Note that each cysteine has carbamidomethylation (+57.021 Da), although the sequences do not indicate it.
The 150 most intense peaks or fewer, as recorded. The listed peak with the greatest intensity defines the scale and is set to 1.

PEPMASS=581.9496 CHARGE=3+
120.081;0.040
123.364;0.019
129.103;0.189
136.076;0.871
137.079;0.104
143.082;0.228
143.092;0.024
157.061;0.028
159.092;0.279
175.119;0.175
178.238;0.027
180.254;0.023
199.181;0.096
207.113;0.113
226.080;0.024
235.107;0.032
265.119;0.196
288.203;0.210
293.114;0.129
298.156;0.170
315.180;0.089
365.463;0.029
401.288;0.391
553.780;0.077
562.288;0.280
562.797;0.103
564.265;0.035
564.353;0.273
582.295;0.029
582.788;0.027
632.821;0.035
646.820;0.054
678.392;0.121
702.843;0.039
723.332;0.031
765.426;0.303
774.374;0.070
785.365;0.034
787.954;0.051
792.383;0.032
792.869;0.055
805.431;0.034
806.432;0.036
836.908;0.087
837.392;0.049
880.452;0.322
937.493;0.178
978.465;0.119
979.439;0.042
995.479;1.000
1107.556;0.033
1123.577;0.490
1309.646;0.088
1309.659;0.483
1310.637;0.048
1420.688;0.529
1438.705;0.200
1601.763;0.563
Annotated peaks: 175.119 -> y(1); 288.203 -> y(2); 401.288 -> y(3); 564.353 -> y(4); 678.392 -> y(5); 765.426 -> y(6); 880.452 -> y(7); 995.479 -> y(8); 1123.577 -> y(9); 562.288 -> y(9)^2; 1309.659 -> y(10); 1438.705 -> y(11); 1601.763 -> y(12); 836.908 -> y(13)^2; 143.082 -> b(2); 785.365 -> b(13)^2; 978.465 -> y(8)-17; 553.780 -> y(9)-17^2; 646.820 -> y(10)-17^2; 1420.688 -> y(11)-18; 792.383 -> y(12)-18^2; 792.869 -> y(12)-17^2; 207.113 -> int AY-28; 235.107 -> int AY; 265.119 -> int YE-28; 293.114 -> int YE; 315.180 -> int WK; 136.076 -> Y immonium; 159.092 -> W immonium; 137.079 -> Y immonium+i
Candidate peptides:
* AAYEWKDDSNYLLR: 0.99
Modifications: none
Molecular formula: C79H114N20O25
Precursor mass error: +0.3 ppm
Matched intensity: 83%
Backbone bonds with an ion: 13 of 13
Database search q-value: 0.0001
Protein match: Uncharacterized protein LOC113495269 isoform X1 (LOC113495269, A0A7E5VN75)
Location: 261-274
Measured neutral mass: 1742.827 Da
Residues the ladder does not order: none

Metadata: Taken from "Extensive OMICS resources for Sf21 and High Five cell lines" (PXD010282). The study's record names Spodoptera frugiperda and Trichoplusia ni. Conditions of this sample: strain: High Five; material: cells; extract: tryptic peptides, high pH reversed-phase prefractionated; method: MaxQuant Andromeda peak list, HCD FTMS. The protease used was trypsin. Peaks come from MaxQuant's processed lists, in which most multiply charged fragments are given as 1+.